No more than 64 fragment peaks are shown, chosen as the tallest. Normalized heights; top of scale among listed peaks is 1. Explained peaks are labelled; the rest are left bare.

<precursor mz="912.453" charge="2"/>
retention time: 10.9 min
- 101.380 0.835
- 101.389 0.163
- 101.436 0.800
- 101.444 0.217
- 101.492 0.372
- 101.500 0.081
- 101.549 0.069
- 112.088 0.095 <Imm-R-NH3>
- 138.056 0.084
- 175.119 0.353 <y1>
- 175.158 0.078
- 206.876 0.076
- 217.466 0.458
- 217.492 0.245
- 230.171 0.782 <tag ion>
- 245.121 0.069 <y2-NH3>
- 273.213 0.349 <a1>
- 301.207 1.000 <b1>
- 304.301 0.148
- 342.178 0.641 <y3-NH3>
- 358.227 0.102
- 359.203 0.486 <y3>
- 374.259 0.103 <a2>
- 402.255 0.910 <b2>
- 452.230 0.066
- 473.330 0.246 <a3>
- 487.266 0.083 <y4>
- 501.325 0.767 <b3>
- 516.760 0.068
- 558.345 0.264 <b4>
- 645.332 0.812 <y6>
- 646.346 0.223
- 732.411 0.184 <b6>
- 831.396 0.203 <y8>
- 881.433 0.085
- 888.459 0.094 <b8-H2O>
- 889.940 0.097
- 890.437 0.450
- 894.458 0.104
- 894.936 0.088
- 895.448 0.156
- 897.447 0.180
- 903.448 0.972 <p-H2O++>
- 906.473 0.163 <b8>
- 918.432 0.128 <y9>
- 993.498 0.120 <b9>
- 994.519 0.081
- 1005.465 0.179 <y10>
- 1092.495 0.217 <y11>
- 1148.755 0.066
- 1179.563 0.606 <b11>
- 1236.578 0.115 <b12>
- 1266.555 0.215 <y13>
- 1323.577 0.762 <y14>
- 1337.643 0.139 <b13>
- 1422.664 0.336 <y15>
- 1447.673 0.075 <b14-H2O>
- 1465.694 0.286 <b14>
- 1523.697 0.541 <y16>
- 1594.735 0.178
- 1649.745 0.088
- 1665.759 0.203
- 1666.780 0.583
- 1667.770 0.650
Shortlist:
- [TMT6plex]-ATVGSSSSSGEGTQPSR (firm, 99%)
Modifications: a TMT 6/10/11-plex tag on the N-terminus | Cleavages seen: 13 of 16 | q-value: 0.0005 | Observed mass: 1822.891 Da | Termini: one end was not made by the enzyme | Order not shown by the fragments: G10-E11, P15-S16

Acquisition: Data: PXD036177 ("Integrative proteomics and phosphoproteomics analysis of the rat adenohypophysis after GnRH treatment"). The material is from Rattus norvegicus. Experimental condition: material: adenohypophysis; multiplexed conditions: negative control and GnRH (gonadorelin) treated. Cleavage enzyme: trypsin. Fragmentation: HCD; instrument: Q Exactive HF.